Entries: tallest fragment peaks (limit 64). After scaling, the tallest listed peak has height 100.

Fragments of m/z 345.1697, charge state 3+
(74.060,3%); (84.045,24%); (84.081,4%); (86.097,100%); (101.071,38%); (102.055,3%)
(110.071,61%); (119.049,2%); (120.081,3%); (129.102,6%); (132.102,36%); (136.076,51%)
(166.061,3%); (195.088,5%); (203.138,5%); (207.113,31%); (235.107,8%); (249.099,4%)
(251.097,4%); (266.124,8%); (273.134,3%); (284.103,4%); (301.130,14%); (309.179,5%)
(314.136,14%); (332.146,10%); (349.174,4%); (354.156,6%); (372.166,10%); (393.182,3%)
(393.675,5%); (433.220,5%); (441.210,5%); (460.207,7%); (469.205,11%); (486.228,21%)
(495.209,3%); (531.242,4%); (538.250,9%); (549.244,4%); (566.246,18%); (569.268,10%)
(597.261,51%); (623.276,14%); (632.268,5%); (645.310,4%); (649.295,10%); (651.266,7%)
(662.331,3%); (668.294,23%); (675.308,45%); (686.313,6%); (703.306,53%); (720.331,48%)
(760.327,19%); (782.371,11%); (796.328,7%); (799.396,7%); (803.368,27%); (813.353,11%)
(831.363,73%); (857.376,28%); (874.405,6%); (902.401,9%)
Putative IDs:
1. AYHGHHQAL (prob. 0.98)
PTMs: none | Molecular formula: C46H64N16O12 | Theoretical neutral mass: 1032.4890 Da | Matched intensity: 68% | Bonds covered: 6 of 8 | Protein match: Serine/threonine-protein phosphatase 6 regulatory ankyrin repeat subunit A (ANKRD28, O15084) | Location: 558-566 | Organism: Homo sapiens | Observed mass: 1032.487 Da | Order not fixed by the main ion series: A1-Y2, G4-H5
What each peak is:
imm(Q-NH3)	84.05
imm(L/I)	86.10
imm(Q)	101.07
imm(H)	110.07
y1	132.10
imm(Y)	136.08
HG internal	195.09
y2	203.14
a2	207.11
b2	235.11
HQ internal	266.12
YH-CO internal	273.13
YH internal	301.13
HGH internal	332.15
b3-H2O	354.16
b3	372.17
GHHQ internal	460.21
HGHH internal	469.21
YHGH internal	495.21
a5	538.25
b5	566.25
y6-NH3	645.31
y6	662.33
a6	675.31
b6	703.31
y7-NH3	782.37
y7	799.40
a7	803.37
b7-H2O	813.35
b7	831.36
a8	874.41
b8	902.40

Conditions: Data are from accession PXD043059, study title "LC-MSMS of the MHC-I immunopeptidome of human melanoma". The sample comes from Homo sapiens. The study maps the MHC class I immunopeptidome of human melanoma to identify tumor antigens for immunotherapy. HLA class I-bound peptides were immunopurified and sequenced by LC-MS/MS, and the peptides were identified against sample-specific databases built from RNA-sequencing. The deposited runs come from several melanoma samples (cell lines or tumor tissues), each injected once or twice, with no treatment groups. Sample conditions: extract: MHC class I immunoprecipitated peptides. Undigested sample; no protease applied. Instrument for these spectra: orbitrap.